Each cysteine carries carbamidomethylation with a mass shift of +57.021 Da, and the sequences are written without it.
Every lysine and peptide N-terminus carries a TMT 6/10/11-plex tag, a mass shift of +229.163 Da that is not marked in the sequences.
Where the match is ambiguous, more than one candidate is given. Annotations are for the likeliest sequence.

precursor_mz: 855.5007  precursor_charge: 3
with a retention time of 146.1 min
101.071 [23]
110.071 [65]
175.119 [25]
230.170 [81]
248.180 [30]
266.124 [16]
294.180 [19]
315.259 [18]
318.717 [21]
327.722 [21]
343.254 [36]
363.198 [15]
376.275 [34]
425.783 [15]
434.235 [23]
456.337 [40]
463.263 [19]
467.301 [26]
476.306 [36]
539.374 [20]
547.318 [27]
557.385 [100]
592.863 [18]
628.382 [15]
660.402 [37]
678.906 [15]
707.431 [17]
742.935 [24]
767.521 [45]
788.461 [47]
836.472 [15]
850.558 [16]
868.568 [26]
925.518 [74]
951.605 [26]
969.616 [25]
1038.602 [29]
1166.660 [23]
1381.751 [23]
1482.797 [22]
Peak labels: {"175.119": "y1 +R", "363.198": "y3 +ST", "434.235": "y4 +A", "547.318": "y5 +L", "660.402": "y6 +I", "788.461": "y7 +Q", "925.518": "y8 +H", "463.263": "y8++", "1038.602": "y9 +I", "1166.660": "y10 +Q", "1381.751": "y12 +SQ", "1482.797": "y13 +T", "343.254": "b1 +L", "456.337": "b2 +L", "557.385": "b3 +T", "767.521": "b5 +PI", "868.568": "b6 +T", "969.616": "b7 +T", "539.374": "b3-H2O", "850.558": "b6-H2O", "951.605": "b7-H2O", "315.259": "a1", "266.124": "int. HQ", "101.071": "imm(Q)", "110.071": "imm(H)", "230.170": "whole tag"}
Putative peptide: LLTPITTLTSQQIHQILASTR
ID confidence: firm, 99%
Elemental formula: C111[13C]4H199N30[15N]O34
Theoretical neutral mass: 2563.4900 Da
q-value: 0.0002
Source protein: Collagen alpha-3(VI) chain (Col6a3, E9PWQ3)
Location: 1401-1421
Protein's organism: Mus musculus
Neutral mass: 2563.480 Da

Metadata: Organism of origin: Mus musculus. The digest was prepared with trypsin. The peptide ions were fragmented by HCD; the mass spectrometer was Q Exactive.